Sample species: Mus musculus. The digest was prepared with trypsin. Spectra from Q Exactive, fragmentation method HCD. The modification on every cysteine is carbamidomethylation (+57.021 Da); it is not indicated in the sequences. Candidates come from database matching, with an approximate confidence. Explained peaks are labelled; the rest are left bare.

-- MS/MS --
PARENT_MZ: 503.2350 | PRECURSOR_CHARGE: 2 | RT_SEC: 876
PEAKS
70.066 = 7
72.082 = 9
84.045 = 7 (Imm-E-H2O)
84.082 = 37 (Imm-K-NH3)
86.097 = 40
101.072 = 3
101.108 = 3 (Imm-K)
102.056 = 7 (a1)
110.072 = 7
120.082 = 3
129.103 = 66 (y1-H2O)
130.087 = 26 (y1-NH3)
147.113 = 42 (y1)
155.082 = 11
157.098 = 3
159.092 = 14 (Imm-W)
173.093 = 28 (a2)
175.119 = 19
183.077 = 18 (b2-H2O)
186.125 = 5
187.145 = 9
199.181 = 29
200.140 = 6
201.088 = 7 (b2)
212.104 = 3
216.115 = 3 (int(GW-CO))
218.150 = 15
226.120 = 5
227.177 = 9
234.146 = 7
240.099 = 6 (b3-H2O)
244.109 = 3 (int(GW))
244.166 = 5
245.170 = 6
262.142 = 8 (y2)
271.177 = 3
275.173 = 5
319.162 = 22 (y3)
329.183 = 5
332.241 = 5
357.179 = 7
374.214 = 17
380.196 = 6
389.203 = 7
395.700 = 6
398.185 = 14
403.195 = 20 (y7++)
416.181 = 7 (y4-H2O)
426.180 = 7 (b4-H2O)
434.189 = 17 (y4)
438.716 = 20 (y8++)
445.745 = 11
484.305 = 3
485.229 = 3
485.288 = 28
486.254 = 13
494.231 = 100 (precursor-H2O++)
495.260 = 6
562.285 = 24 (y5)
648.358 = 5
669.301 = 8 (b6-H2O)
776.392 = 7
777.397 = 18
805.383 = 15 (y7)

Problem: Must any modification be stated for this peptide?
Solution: None to report.

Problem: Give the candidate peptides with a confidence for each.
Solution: EAGWKDGDK (confidence 99%)

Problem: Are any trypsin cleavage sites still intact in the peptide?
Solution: 1 found, after K5.

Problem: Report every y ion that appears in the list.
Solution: y1, y2, y3, y4, y5, y7 and y8.